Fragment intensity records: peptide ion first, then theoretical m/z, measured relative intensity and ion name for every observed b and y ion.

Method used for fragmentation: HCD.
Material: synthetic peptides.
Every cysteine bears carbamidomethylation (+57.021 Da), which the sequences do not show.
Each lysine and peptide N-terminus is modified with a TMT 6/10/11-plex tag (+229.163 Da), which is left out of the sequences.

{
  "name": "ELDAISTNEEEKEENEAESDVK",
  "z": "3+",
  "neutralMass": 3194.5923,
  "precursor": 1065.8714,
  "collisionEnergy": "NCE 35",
  "peakList": [[359.213,500,"b1"],[376.276,512,"y1"],[472.297,159,"b2"],[475.344,866,"y2"],[587.324,1000,"b3"],[590.371,85,"y3"],[658.361,585,"b4"],[677.403,195,"y4"],[771.445,378,"b5"],[806.446,110,"y5"],[858.477,134,"b6"],[868.459,146,"y11(2+)"],[877.483,195,"y6"],[909.480,61,"b12(2+)"],[932.981,73,"y12(2+)"],[959.525,61,"b7"],[974.002,85,"b13(2+)"],[997.502,85,"y13(2+)"],[1006.525,85,"y7"],[1038.523,110,"b14(2+)"],[1062.023,49,"y14(2+)"],[1073.568,49,"b8"],[1095.544,73,"b15(2+)"],[1119.045,37,"y15(2+)"],[1120.568,159,"y8"],[1160.066,110,"b16(2+)"],[1169.569,49,"y16(2+)"],[1195.584,61,"b17(2+)"],[1202.610,98,"b9"],[1213.085,134,"y17(2+)"],[1249.611,146,"y9"],[1260.105,73,"b18(2+)"],[1269.627,37,"y18(2+)"],[1305.145,171,"y19(2+)"],[1331.653,85,"b10"],[1361.135,195,"b20(2+)"],[1362.659,61,"y20(2+)"],[1378.654,85,"y10"],[1410.669,61,"b21(2+)"],[1419.201,37,"y21(2+)"],[1460.695,85,"b11"]]
}

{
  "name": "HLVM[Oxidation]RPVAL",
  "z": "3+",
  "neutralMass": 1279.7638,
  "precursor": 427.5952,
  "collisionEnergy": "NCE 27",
  "peakList": [[132.102,490,"y1"],[184.118,70,"b1(2+)"],[203.139,230,"y2"],[240.660,130,"b2(2+)"],[290.194,110,"b3(2+)"],[363.712,30,"b4(2+)"],[367.229,750,"b1"],[399.260,30,"y4"],[401.236,40,"y7(2+)"],[441.763,130,"b5(2+)"],[457.778,20,"y8(2+)"],[480.313,500,"b2"],[490.289,30,"b6(2+)"],[539.823,620,"b7(2+)"],[555.361,80,"y5"],[575.342,1000,"b8(2+)"],[579.382,30,"b3"],[702.397,330,"y6"],[801.465,80,"y7"]]
}

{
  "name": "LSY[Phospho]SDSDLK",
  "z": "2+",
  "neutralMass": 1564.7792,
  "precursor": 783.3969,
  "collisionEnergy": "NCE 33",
  "peakList": [[343.254,410,"b1"],[376.276,380,"y1"],[430.286,100,"b2"],[489.360,1000,"y2"],[604.387,80,"y3"],[673.316,40,"b3"],[691.419,450,"y4"],[806.446,30,"y5"],[875.375,340,"b5"],[893.478,70,"y6"],[1077.434,470,"b7"],[1136.507,40,"y7"],[1190.518,70,"b8"],[1223.539,170,"y8"]]
}

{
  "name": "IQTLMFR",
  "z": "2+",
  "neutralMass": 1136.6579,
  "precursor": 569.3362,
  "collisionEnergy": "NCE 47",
  "peakList": [[175.119,1000,"y1"],[322.187,150,"y2"],[343.254,470,"b1"],[398.213,30,"y6(2+)"],[453.228,100,"y3"],[471.313,630,"b2"],[566.312,110,"y4"],[572.361,840,"b3"],[667.360,40,"y5"],[685.445,330,"b4"],[795.418,110,"y6"],[816.485,60,"b5"]]
}

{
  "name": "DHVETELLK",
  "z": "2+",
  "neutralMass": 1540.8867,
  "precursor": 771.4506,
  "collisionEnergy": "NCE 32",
  "peakList": [[345.197,1000,"b1"],[376.276,930,"y1"],[470.732,80,"b6(2+)"],[482.256,780,"b2"],[489.360,400,"y2"],[581.324,540,"b3"],[599.356,250,"y8(2+)"],[602.444,360,"y3"],[710.367,420,"b4"],[731.486,160,"y4"],[811.415,120,"b5"],[832.534,430,"y5"],[940.457,410,"b6"],[961.577,670,"y6"],[1053.541,350,"b7"],[1060.645,300,"y7"],[1166.625,270,"b8"],[1197.704,360,"y8"]]
}

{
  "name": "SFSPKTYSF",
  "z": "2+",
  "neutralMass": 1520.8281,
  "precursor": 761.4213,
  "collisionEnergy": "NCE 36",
  "peakList": [[166.086,40,"y1"],[253.118,70,"y2"],[317.202,620,"b1"],[464.271,530,"b2"],[486.274,20,"y6(2+)"],[503.310,430,"b5(2+)"],[551.303,960,"b3"],[553.834,530,"b6(2+)"],[635.366,620,"b7(2+)"],[648.355,40,"b4"],[678.882,460,"b8(2+)"],[874.487,80,"y5"],[971.540,1000,"y6"],[1058.572,410,"y7"],[1205.640,230,"y8"]]
}

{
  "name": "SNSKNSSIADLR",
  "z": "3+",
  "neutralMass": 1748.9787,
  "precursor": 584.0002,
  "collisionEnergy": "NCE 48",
  "peakList": [[175.119,470,"y1"],[288.203,1000,"y2"],[317.202,50,"b1"],[431.245,50,"b2"],[438.271,30,"b4(2+)"],[474.267,10,"y4"],[495.293,40,"b5(2+)"],[518.277,30,"b3"],[538.809,40,"b6(2+)"],[582.325,70,"b7(2+)"],[638.867,10,"b8(2+)"],[674.383,20,"y6"],[731.899,10,"b10(2+)"],[761.415,20,"y7"]]
}

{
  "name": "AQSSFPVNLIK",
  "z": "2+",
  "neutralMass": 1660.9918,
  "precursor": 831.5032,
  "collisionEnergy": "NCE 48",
  "peakList": [[301.207,1000,"b1"],[376.276,900,"y1"],[429.266,780,"b2"],[489.360,350,"y2"],[516.298,600,"b3"],[602.444,100,"y3"],[603.330,860,"b4"],[716.487,100,"y4"],[750.398,460,"b5"],[815.555,20,"y5"],[847.451,50,"b6"],[912.608,50,"y6"],[946.520,50,"b7"],[1060.562,50,"b8"]]
}

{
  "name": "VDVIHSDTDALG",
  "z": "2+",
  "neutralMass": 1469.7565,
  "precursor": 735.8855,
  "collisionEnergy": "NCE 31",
  "peakList": [[189.123,10,"y2"],[440.758,70,"b6(2+)"],[444.266,40,"b2"],[498.272,160,"b7(2+)"],[543.334,50,"b3"],[548.795,80,"b8(2+)"],[606.309,1000,"b9(2+)"],[641.827,840,"b10(2+)"],[656.418,150,"b4"],[698.370,120,"b11(2+)"],[793.477,70,"b5"],[815.353,20,"y8"],[880.509,10,"b6"],[995.536,10,"b7"]]
}